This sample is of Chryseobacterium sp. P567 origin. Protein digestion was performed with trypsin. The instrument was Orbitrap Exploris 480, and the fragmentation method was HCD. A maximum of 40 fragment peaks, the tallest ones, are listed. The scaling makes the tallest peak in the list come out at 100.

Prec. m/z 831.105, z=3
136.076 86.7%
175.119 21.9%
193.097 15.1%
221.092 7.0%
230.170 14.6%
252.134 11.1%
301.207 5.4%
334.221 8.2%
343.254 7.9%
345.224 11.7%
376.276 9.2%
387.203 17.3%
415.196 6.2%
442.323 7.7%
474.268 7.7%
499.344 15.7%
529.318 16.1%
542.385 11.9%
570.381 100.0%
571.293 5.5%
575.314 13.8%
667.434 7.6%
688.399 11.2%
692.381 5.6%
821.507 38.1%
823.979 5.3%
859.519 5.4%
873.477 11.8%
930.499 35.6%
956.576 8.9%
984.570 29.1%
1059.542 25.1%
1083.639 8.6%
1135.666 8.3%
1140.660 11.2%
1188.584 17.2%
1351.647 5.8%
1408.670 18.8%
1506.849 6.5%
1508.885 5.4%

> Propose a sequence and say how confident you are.
- (tmt)-LVGAPPGYVGYEEGGQLTEAVR | 99%

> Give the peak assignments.
y1 175.119, y3 345.224, y4 474.268, y5 575.314, y6 688.399, y8 873.477, y9 930.499, y10 1059.542, y11 1188.584, y12 1351.647, y13 1408.670, b1 343.254, b2 442.323, b3 499.344, b4 570.381, b5 667.434, b7 821.507, b8 984.570, b9 1083.639, b10 1140.660, a4 542.385, a8 956.576, internal-GY-CO 193.097, internal-GY 221.092, internal-PPG 252.134, internal-PPGY 415.196, imm. Y 136.076, intact tag 230.170

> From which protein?
ATP-dependent Clp protease ATP-binding subunit (EG352_15105, A0AAD1DXE3, Chryseobacterium indologenes), residues 608 to 629 (not unique: other genes encoding it, 4).